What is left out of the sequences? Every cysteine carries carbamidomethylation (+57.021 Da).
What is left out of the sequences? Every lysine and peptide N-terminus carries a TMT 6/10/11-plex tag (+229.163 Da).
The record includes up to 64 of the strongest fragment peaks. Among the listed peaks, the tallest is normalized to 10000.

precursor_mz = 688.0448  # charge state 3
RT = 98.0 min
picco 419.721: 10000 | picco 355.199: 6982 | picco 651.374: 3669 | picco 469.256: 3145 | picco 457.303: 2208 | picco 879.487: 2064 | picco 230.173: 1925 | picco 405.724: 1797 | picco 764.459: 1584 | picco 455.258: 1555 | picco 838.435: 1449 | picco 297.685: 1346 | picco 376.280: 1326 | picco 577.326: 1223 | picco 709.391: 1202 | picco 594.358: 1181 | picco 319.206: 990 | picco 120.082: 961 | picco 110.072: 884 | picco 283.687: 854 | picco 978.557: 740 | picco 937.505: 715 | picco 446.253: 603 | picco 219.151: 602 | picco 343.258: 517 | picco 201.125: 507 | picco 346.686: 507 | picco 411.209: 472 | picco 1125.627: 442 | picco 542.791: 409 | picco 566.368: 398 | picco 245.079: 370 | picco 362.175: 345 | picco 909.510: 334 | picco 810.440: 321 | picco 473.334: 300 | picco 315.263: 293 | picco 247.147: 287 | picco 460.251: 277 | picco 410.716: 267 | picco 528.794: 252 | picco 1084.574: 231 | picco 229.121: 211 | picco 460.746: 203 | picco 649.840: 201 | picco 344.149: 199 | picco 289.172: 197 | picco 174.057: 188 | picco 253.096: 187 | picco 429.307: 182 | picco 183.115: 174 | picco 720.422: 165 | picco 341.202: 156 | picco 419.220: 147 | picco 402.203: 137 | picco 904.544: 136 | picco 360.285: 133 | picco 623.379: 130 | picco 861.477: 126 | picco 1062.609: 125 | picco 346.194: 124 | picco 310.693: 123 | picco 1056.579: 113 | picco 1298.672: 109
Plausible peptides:
* INHDEVFVDLGW(diox)K	80%
Fragment matches:
| m/z | ion |
|---|---|
| 419.721 | b5^2+ |
| 355.199 | b4^2+ |
| 651.374 | y3 |
| 469.256 | b6^2+ |
| 457.303 | b2 |
| 879.487 | y5 |
| 230.173 | cleaved tag |
| 764.459 | y4 |
| 838.435 | b5 |
| 297.685 | b3^2+ |
| 376.280 | y1 |
| 709.391 | b4 |
| 594.358 | b3 |
| 120.082 | Imm-F |
| 110.072 | Imm-H |
| 978.557 | y6 |
| 937.505 | b6 |
| 219.151 | VF-CO internal |
| 343.258 | b1 |
| 201.125 | EV-CO internal |
| 346.686 | b4-NH3^2+ |
| 411.209 | b5-NH3^2+ |
| 1125.627 | y7 |
| 542.791 | b7^2+ |
| 566.368 | a3 |
| 245.079 | DE internal |
| 362.175 | FVD internal |
| 909.510 | a6 |
| 810.440 | a5 |
| 315.263 | a1 |
| 247.147 | VF internal |
| 460.251 | b6-H2O^2+ |
| 410.716 | b5-H2O^2+ |
| 1084.574 | b7 |
| 229.121 | EV internal |
| 460.746 | b6-NH3^2+ |
| 649.840 | b9^2+ |
| 344.149 | DEV internal |
| 289.172 | b3-NH3^2+ |
| 253.096 | HD internal |
| 429.307 | a2 |
| 861.477 | y5-H2O |
| 346.194 | b4-H2O^2+ |
| 1056.579 | a7 |
| 1298.672 | b9 |

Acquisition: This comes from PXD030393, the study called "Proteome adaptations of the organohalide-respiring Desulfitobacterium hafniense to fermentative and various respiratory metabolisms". This sample is of Desulfitobacterium hafniense DCB-2 origin. Protease used: trypsin. Fragment spectra were generated by HCD and measured on Orbitrap Fusion Lumos.